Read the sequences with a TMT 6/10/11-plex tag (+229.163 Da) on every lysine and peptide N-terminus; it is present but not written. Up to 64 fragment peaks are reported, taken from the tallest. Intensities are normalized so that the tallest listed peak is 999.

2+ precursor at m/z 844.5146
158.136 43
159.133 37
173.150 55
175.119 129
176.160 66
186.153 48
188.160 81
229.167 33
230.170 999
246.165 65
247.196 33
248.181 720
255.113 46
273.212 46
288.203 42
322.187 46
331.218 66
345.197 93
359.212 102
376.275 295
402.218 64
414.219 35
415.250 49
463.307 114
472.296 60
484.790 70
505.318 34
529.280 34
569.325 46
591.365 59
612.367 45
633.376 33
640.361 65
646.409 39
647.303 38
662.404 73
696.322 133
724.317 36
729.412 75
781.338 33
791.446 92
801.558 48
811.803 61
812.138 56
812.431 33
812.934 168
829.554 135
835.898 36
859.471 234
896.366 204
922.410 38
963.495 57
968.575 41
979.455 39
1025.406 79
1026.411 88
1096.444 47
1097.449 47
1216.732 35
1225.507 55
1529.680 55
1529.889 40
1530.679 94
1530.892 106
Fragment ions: [(376.275, "y1+ +K"), (505.318, "y2+ +E"), (633.376, "y3+ +Q"), (859.471, "y5+ +PE"), (1216.732, "y6+ +K"), (359.212, "b1+ +E"), (472.296, "b2+ +I"), (829.554, "b3+ +K"), (331.218, "a1+"), (801.558, "a3+"), (230.170, "cleaved tag")]
Call: EIKPEQEK
P(correct): 0.98
Modified residues: only the fixed ones
Chemical formula: C67[13C]12H133N14[15N]3O22
Matched intensity: 34%
Observed mass: 1687.015 Da

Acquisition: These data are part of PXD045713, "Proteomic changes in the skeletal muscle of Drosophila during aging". Organism of origin: Drosophila melanogaster. Experimental condition: run type: fraction series; strain: w1118; material: thorax (skeletal muscle), male; mixed conditions: age 1 week and 8 weeks; fraction: 11. The digesting enzyme was trypsin. MS instrument: Orbitrap Fusion | fragmentation: HCD.